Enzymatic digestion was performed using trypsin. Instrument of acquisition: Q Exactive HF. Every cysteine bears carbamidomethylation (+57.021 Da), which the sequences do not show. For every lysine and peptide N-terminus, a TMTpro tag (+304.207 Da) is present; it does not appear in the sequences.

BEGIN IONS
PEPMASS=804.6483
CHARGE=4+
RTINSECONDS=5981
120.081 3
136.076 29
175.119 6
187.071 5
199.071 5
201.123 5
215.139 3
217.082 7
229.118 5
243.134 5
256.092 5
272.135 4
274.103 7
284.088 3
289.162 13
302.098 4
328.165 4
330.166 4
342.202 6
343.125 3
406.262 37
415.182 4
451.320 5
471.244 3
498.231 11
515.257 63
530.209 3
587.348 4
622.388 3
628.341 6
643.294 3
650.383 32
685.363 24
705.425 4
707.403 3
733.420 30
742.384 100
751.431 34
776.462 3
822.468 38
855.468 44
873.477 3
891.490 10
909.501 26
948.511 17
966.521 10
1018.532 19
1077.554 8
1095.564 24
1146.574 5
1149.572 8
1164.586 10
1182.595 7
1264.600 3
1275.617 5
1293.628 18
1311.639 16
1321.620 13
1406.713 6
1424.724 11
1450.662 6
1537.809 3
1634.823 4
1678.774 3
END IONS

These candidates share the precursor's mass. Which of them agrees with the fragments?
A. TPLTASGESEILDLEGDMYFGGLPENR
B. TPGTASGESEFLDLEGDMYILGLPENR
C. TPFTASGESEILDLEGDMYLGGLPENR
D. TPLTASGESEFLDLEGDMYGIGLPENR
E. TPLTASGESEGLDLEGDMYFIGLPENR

C, i.e. TPFTASGESEILDLEGDMYLGGLPENR. How many b and y ions match? 7 for A, 6 for B, 24 for C, 15 for D and 6 for E.

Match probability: 99%
Fragment ions:
y1 175.119
y2 289.162
y4 515.257
y5 628.341
y6 685.363
y7 742.384
y8 855.468
y9 1018.532
y10 1149.572
y11 1264.600
y12 1321.620
y13 1450.662
y15 1678.774
b1 406.262
b3 650.383
b4 751.431
b5 822.468
b6 909.501
b7 966.521
b8 1095.564
b9 1182.595
b10 1311.639
b11 1424.724
b12 1537.809
y2-NH3 272.135
y4-NH3 498.231
b4-H2O 733.420
b6-H2O 891.490
b7-H2O 948.511
b8-H2O 1077.554
b9-H2O 1164.586
b10-H2O 1293.628
b11-H2O 1406.713
b13-H2O 1634.823
a3 622.388
int GE 187.071
int ES-H2O 199.071
int LD-CO 201.123
int EI-CO 215.139
int ES 217.082
int LD 229.118
int EI 243.134
int SGE-H2O 256.092
int SGE 274.103
int EGD-H2O 284.088
int EGD 302.098
int SEI 330.166
int ILD 342.202
int DLEG 415.182
int EILD 471.244
imm(F) 120.081
imm(Y) 136.076